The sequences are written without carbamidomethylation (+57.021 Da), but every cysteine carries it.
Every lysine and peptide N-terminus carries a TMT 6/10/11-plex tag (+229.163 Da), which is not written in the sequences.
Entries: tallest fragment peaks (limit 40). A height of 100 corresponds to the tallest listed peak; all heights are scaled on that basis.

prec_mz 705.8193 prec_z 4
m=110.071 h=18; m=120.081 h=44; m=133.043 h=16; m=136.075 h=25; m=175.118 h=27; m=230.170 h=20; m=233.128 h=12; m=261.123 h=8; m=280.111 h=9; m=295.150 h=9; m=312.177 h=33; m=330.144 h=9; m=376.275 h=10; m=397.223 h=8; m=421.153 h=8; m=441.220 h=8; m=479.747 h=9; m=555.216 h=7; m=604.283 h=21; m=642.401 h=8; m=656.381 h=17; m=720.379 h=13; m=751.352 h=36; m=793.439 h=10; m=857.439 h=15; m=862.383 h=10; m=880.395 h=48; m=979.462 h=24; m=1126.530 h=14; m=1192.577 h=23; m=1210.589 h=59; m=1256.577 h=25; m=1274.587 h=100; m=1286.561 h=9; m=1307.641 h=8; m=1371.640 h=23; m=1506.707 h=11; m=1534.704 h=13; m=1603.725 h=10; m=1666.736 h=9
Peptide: M[Oxidation]ITEHTSNDPYCFVEFYEHR [confident]
PTMs: oxidation on M1
Formula: C122[13C]4H179N30[15N]O39S2
Calculated monoisotopic mass: 2819.2522 Da
Bond coverage: 14 of 19
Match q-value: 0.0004
Organism: Mus musculus
Order not fixed by the main ion series: M1-E4, S7-D9
Fragment assignments:
m=110.071 h=18 (H immonium); m=120.081 h=44 (F immonium); m=133.043 h=16 (C(cam) immonium); m=136.075 h=25 (Y immonium); m=175.118 h=27 (y1+); m=230.170 h=20 (tag ion); m=233.128 h=12 (int PY-CO); m=261.123 h=8 (int PY); m=280.111 h=9 (none); m=295.150 h=9 (y2-NH3+); m=312.177 h=33 (y2+); m=330.144 h=9 (none); m=376.275 h=10 (none); m=397.223 h=8 (none); m=421.153 h=8 (int PYC); m=441.220 h=8 (y3+); m=479.747 h=9 (b6++); m=555.216 h=7 (none); m=604.283 h=21 (y4+); m=642.401 h=8 (none); m=656.381 h=17 (b4-CH4SO+); m=720.379 h=13 (b4+); m=751.352 h=36 (y5+); m=793.439 h=10 (b5-CH4SO+); m=857.439 h=15 (b5+); m=862.383 h=10 (y6-H2O+); m=880.395 h=48 (y6+); m=979.462 h=24 (y7+); m=1126.530 h=14 (y8+); m=1192.577 h=23 (none); m=1210.589 h=59 (b9-CH4SO+); m=1256.577 h=25 (b9-H2O+); m=1274.587 h=100 (b9+); m=1286.561 h=9 (y9+); m=1307.641 h=8 (b10-CH4SO+); m=1371.640 h=23 (b10+); m=1506.707 h=11 (a11+); m=1534.704 h=13 (b11+); m=1603.725 h=10 (none); m=1666.736 h=9 (none)

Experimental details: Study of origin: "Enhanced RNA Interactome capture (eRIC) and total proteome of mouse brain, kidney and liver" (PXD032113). Sample origin: Mus musculus. Organ cryosections UV-crosslinked (254 nm) or not, lysed, poly(A) RNPs captured on LNA2.T beads and RNase-eluted; SP3 digestion, TMT10plex labelling, high-pH fractionation; nano-LC C18 on Orbitrap Fusion Lumos, positive DDA. The peptides result from digestion with trypsin. The spectra were recorded on Orbitrap Fusion Lumos.